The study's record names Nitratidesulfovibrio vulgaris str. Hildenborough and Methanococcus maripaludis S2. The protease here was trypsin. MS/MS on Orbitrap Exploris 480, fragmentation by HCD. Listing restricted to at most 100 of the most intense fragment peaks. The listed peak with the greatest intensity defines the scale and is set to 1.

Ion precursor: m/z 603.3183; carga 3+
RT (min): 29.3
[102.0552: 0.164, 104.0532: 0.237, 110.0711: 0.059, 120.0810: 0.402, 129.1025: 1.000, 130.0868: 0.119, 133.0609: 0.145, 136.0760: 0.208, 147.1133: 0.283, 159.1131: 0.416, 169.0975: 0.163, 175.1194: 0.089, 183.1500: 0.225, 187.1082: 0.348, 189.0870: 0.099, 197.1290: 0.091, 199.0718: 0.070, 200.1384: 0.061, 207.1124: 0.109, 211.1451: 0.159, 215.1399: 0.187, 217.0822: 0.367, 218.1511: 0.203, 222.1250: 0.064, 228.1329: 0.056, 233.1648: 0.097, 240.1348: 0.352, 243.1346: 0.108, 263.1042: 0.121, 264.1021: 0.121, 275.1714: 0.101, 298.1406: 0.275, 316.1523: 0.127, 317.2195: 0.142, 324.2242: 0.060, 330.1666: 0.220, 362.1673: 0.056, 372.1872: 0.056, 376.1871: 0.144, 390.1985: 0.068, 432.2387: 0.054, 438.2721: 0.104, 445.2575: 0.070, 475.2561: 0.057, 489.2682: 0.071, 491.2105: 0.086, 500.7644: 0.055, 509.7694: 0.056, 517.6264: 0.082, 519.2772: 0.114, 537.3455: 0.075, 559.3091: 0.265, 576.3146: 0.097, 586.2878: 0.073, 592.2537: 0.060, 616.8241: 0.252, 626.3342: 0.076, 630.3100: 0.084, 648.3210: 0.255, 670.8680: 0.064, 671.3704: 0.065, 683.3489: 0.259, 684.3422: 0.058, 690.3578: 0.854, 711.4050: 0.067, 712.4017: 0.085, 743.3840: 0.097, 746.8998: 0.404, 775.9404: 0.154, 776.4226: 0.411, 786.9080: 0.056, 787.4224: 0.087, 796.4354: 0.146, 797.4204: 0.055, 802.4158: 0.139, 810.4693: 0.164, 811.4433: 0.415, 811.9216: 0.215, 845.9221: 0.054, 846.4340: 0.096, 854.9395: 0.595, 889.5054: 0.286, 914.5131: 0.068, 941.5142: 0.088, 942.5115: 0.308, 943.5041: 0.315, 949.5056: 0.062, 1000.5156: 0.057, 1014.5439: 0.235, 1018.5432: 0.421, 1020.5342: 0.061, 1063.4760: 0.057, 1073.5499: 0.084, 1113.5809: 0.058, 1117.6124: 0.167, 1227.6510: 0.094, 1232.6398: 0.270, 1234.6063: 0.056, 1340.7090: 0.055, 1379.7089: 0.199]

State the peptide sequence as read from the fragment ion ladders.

With m/z 603.3183 and charge 3+, the precursor has a neutral mass of 1806.933 Da.

y fragments, read from the C-terminus, starting with one water and one proton (19.018):
y1 147.1133: +128.0955 = K
y2 218.1511: +71.0378 = A
y3 317.2195: +99.0684 = V
y5 519.2772: +202.0577 = possibly A + M, or C + V, or D + S
y6 648.3210: +129.0438 = E
y7 776.4226: +128.1016 = K
y8 889.5054: +113.0828 = L/I
y9 1018.5432: +129.0378 = E
y10 1117.6124: +99.0692 = V
y11 1232.6398: +115.0274 = D
y12 1379.7089: +147.0691 = F
Whole peptide (MH+) minus the last y ion: 428.23 = a gap (residues unknown)

b ions read from the N-terminal end; the starting point is a proton (1.007):
b2 187.1082: +186.1009 = possibly S + V
b3 316.1523: +129.0441 = E

Given the precursor mass, the b ion at 316.1523 and the y ion at 1379.7089 break bonds that are 113.09 apart: L/I

So far the sequence reads {186.1009}ELFDVELKE{202.0577}VAK, with masses in place of the unread parts. L = Leu or Ile.

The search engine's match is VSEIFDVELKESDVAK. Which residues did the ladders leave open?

186.1009 = VS (calculated 186.100)
202.0577 = SD (calculated 202.059)
Whole peptide: calculated 1806.925 Da, measured 1806.933.

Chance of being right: 0.99
Annotation:
102.06 → Imm-E
120.08 → Imm-F
129.10 → y1-H2O
130.09 → y1-NH3
147.11 → y1
159.11 → y3++
169.10 → b2-H2O
187.11 → b2
189.09 → internal SE-CO
199.07 → internal SE-H2O
200.14 → y2-H2O
215.14 → internal EI-CO
217.08 → internal SE
218.15 → y2
243.13 → internal EI
263.10 → internal FD
298.14 → b3-H2O
316.15 → b3
317.22 → y3
330.17 → internal SEI
376.19 → internal IFD
445.26 → y8++
475.26 → internal IFDV
519.28 → y5
559.31 → y10++
616.82 → y11++
630.31 → y6-H2O
648.32 → y6
690.36 → y12++
746.90 → y13++
776.42 → y7
802.42 → y14-H2O++
854.94 → y15++
889.51 → y8
1018.54 → y9
1117.61 → y10
1232.64 → y11
1379.71 → y12